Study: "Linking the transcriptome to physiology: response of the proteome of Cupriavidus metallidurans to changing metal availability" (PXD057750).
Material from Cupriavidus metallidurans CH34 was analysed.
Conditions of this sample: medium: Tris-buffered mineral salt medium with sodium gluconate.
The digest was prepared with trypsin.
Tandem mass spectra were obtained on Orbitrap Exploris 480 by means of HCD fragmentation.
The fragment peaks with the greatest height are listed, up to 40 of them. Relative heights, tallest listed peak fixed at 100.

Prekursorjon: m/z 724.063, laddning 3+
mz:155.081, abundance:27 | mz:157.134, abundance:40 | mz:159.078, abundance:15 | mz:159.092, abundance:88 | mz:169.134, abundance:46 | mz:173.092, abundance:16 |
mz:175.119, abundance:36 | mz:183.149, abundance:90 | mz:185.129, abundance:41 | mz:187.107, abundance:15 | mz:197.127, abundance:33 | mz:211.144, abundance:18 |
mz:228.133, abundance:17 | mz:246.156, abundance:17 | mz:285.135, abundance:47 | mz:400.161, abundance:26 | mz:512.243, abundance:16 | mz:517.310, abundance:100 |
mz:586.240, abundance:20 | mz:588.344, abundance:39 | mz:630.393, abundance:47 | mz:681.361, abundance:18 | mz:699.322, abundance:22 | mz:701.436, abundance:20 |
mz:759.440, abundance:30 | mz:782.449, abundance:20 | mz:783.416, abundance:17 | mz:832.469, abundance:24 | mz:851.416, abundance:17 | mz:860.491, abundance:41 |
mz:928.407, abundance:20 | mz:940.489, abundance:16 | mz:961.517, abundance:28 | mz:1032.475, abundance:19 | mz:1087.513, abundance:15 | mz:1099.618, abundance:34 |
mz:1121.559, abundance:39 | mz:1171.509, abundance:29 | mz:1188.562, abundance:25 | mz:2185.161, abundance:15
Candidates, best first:
1. ETLMQAVAVGAPGLMISGIGVR (0.60)
Neutral mass: 2169.167 Da
Interpreted peaks:
  175.119 y1 +R
  588.344 y6
  701.436 y7 +I
  832.469 y8 +M
  1099.618 y11 +PGL